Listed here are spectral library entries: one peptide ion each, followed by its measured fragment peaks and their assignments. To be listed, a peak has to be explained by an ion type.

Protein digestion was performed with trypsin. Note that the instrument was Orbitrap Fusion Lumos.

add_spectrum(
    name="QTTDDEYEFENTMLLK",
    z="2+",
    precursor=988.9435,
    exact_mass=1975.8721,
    peak_list=[(212.103, 32, "b2-H2O"), (213.087, 30, "b2-NH3"), (216.098, 21, "int. NT"), (217.082, 27, "int. TD"), (230.113, 42, "b2"), (245.076, 42, "int. DE"), (260.197, 61, "y2"), (275.102, 18, "int. EY-H2O"), (277.119, 32, "int. EF"), (293.113, 29, "int. EY"), (314.098, 27, "int. TDD-H2O"), (314.135, 17, "b3-NH3"), (327.130, 24, "int. ENT-H2O"), (332.109, 72, "int. TDD"), (345.140, 19, "int. ENT"), (346.179, 20, "int. TML"), (347.137, 25, "int. NTM"), (360.103, 28, "int. DDE"), (373.281, 60, "y3"), (391.161, 19, "int. FEN"), (428.177, 39, "b4-H2O"), (429.162, 37, "b4-NH3"), (461.150, 24, "int. TDDE"), (492.208, 23, "int. FENT"), (504.320, 50, "y4"), (543.203, 59, "b5-H2O"), (544.189, 69, "b5-NH3"), (605.367, 38, "y5"), (672.247, 32, "b6-H2O"), (673.232, 30, "b6-NH3"), (719.411, 49, "y6"), (835.306, 31, "b7-H2O"), (848.451, 42, "y7"), (964.350, 78, "b8-H2O"), (995.516, 100, "y8"), (1106.562, 26, "y9-H2O"), (1111.415, 42, "b9-H2O"), (1124.564, 62, "y9"), (1240.458, 35, "b10-H2O"), (1287.623, 77, "y10"), (1354.516, 36, "b11-H2O"), (1416.666, 22, "y11"), (1531.695, 27, "y12")]
)
Confidence: firm

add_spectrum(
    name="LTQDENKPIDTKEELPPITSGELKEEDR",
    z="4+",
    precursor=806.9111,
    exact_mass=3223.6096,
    peak_list=[(175.119, 8, "y1"), (183.149, 4, "int. PI-CO"), (187.144, 4, "a2"), (197.128, 4, "b2-H2O"), (211.144, 3, "int. PI"), (215.138, 4, "b2"), (244.092, 3, "int. QD"), (258.144, 3, "int. KE"), (290.147, 3, "y2"), (326.172, 3, "b3-NH3"), (345.140, 5, "int. TQD"), (419.188, 3, "y3"), (548.232, 7, "y4"), (676.325, 8, "y5"), (789.414, 12, "y6"), (812.382, 3, "b7-NH3"), (926.470, 10, "b8"), (975.471, 11, "y8"), (1062.499, 18, "y9"), (1154.557, 3, "b10"), (1163.548, 41, "y10"), (1276.633, 13, "y11"), (1373.682, 47, "y12"), (1470.734, 100, "y13")]
)
Confidence: firm

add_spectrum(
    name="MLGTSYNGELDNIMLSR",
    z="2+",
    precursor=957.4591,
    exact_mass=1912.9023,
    peak_list=[(159.076, 4, "int. GT"), (171.113, 3, "int. LG"), (175.119, 15, "y1"), (217.137, 57, "a2"), (223.108, 8, "int. SY-CO"), (245.131, 26, "b2"), (251.103, 4, "int. SY"), (254.150, 5, "int. LGT-H2O"), (262.151, 18, "y2"), (272.161, 4, "int. LGT"), (278.114, 3, "int. YN"), (301.115, 4, "int. NGE"), (302.154, 15, "b3"), (343.162, 8, "int. LDN"), (365.146, 3, "int. SYN"), (375.235, 17, "y3"), (385.191, 3, "b4-H2O"), (403.200, 3, "b4"), (472.221, 4, "b5-H2O"), (474.202, 3, "int. DNIM"), (489.249, 3, "y4-NH3"), (506.276, 33, "y4"), (619.360, 12, "y5"), (716.377, 7, "y6-NH3"), (733.404, 93, "y6"), (831.407, 5, "y7-NH3"), (848.429, 43, "y7"), (961.511, 68, "y8"), (1072.539, 5, "y9-H2O"), (1090.550, 27, "y9"), (1129.563, 5, "y10-H2O"), (1130.555, 6, "y10-NH3"), (1147.576, 100, "y10"), (1244.597, 31, "y11-NH3"), (1261.622, 91, "y11"), (1407.660, 11, "y12-NH3"), (1424.688, 64, "y12"), (1493.692, 8, "y13-H2O"), (1511.714, 70, "y13"), (1612.758, 5, "y14"), (1651.761, 7, "y15-H2O"), (1669.783, 46, "y15")]
)
Confidence: firm